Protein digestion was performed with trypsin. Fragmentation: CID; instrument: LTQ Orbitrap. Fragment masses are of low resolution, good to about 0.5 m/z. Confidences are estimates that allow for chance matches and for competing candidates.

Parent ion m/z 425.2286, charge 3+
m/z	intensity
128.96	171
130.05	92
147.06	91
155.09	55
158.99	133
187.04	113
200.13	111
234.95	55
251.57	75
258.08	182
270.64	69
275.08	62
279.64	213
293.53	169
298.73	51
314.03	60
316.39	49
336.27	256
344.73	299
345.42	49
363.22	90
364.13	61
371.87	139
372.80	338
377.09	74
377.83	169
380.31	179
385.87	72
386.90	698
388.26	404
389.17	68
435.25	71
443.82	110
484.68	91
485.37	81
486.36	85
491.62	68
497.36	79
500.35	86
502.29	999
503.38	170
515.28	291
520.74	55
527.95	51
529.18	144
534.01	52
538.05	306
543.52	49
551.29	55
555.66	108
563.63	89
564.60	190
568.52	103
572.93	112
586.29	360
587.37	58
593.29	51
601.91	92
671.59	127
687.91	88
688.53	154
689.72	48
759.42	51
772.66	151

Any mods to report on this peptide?
No.

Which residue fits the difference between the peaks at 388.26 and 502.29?
The difference is 114.03, which corresponds to asparagine (N), residue mass 114.04.

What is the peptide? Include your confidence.
AKWEAWNLQK, near certain

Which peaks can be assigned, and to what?
147.06 y1 | 158.99 imm. W | 200.13 b2 | 258.08 b4 2+ or y2-NH3 | 275.08 y2 | 293.53 b5 2+ | 344.73 y5 2+ | 377.83 b6-H2O 2+ | 380.31 y6 2+ | 386.90 b6 2+ | 388.26 y3 | 389.17 y3 isotope | 443.82 b7 2+ | 497.36 b4-H2O | 500.35 b8 2+ | 502.29 y4 | 503.38 y4 isotope | 515.28 b4 | 538.05 y8 2+ | 564.60 b9 2+ | 586.29 b5 | 587.37 b5 isotope | 601.91 y9 2+ | 688.53 y5 | 689.72 y5 isotope | 759.42 y6